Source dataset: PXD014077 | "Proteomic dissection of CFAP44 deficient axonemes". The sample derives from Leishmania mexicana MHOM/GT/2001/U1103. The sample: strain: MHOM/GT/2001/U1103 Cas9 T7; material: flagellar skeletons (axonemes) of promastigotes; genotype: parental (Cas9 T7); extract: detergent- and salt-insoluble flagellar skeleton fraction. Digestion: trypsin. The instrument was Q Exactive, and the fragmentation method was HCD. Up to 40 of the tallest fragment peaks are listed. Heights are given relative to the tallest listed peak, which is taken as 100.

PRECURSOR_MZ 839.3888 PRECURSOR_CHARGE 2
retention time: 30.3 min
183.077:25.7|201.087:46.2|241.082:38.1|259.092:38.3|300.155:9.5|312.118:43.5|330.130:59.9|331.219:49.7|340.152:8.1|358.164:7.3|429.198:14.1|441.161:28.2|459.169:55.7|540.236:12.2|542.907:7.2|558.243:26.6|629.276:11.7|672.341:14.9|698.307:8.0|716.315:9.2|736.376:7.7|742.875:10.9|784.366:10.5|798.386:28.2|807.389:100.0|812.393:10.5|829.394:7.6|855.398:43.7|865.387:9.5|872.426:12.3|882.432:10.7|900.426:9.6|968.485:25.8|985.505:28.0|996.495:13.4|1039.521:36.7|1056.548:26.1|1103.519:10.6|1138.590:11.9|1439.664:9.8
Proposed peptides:
* EAEEVALAEEM[+15.9949]ERR: 0.99
Elemental formula: C67H112N20O28S; Theoretical neutral mass: 1676.7676 Da; Matched intensity: 72%; Backbone bonds with an ion: 7 of 13; Protein match: Uncharacterized protein (LMXM_19_1160, E9AS67); Location: 95-108; Protein's organism: Leishmania mexicana; Observed mass: 1676.763 Da
Ions assigned:
183.077:25.7 (b2-H2O)|201.087:46.2 (b2)|241.082:38.1 (int. EE-H2O)|259.092:38.3 (int. EE)|300.155:9.5 (int. EVA)|312.118:43.5 (b3-H2O)|330.130:59.9 (b3)|331.219:49.7 (y2)|340.152:8.1 (?)|358.164:7.3 (?)|429.198:14.1 (int. AEEV)|441.161:28.2 (b4-H2O)|459.169:55.7 (b4)|540.236:12.2 (b5-H2O)|542.907:7.2 (?)|558.243:26.6 (b5)|629.276:11.7 (b6)|672.341:14.9 (y5-CH4SO)|698.307:8.0 (?)|716.315:9.2 (?)|736.376:7.7 (?)|742.875:10.9 (?)|784.366:10.5 (?)|798.386:28.2 (?)|807.389:100.0 (precursor-CH4SO++)|812.393:10.5 (?)|829.394:7.6 (?)|855.398:43.7 (?)|865.387:9.5 (y6)|872.426:12.3 (y7-CH4SO)|882.432:10.7 (?)|900.426:9.6 (?)|968.485:25.8 (?)|985.505:28.0 (y8-CH4SO)|996.495:13.4 (?)|1039.521:36.7 (?)|1056.548:26.1 (y9-CH4SO)|1103.519:10.6 (y9-NH3)|1138.590:11.9 (?)|1439.664:9.8 (b13-CH4SO)